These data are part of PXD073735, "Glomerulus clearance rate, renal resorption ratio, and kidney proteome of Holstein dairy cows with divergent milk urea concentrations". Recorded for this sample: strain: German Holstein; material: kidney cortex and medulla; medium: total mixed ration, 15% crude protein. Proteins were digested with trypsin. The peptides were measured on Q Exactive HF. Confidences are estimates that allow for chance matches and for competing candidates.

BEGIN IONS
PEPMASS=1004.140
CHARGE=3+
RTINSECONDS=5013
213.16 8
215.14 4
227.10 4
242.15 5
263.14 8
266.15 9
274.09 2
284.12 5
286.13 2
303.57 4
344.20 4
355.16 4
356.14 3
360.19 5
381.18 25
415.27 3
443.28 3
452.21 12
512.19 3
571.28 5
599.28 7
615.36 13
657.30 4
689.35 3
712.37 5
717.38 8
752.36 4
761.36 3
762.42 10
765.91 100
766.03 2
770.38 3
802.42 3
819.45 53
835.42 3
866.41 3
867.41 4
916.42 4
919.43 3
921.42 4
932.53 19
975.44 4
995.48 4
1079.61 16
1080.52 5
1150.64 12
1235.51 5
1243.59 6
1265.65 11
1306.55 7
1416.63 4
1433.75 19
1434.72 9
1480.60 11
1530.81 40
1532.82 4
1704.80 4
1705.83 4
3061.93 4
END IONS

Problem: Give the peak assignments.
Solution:
615.36	y6
762.42	y7 +F
819.45	y8 +G
932.53	y9 +I
1079.61	y10 +F
1150.64	y11 +A
1265.65	y12 +D
1433.75	y14 +PA
717.38	y14(2+)
1530.81	y15 +P
765.91	y15(2+)
213.16	b2 +IV
360.19	b3 +M(ox)
975.44	b10
1235.51	b12 +ME
1306.55	b13 +A
1480.60	b14 +C(pam)
802.42	y8-NH3
266.15	int. PPA
284.12	int. PAD
381.18	int. PPAD
452.21	int. PPADA
599.28	int. PPADAF

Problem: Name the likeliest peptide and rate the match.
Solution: IVM(ox)VGDGATDMEAC(pam)PPADAFIGFGGNVIR (good, 95%)

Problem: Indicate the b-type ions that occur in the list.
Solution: b2, b3, b10, b12, b13 and b14.